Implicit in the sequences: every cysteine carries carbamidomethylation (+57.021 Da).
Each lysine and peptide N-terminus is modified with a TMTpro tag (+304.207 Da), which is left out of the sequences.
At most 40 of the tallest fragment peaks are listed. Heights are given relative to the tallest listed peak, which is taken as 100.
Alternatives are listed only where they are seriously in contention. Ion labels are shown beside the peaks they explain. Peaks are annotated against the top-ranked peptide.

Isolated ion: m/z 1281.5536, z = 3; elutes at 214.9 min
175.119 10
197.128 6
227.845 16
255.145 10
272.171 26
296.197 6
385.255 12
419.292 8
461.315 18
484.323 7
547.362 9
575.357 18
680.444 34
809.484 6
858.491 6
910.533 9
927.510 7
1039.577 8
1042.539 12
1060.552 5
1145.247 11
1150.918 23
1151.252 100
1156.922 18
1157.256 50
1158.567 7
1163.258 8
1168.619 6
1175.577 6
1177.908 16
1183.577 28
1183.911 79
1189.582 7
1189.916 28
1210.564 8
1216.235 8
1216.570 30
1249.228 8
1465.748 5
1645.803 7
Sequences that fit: no confident match

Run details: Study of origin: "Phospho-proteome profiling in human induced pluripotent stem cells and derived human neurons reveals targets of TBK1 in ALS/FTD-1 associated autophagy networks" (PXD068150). The sample comes from Homo sapiens. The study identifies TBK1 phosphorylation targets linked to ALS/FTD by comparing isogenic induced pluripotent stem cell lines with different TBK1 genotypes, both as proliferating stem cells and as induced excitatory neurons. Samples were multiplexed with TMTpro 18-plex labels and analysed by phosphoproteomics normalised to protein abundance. Sample details: method: TMTpro 18-plex, Orbitrap HCD MS2. Proteins were subjected to digestion with trypsin. The fragmentation method was HCD.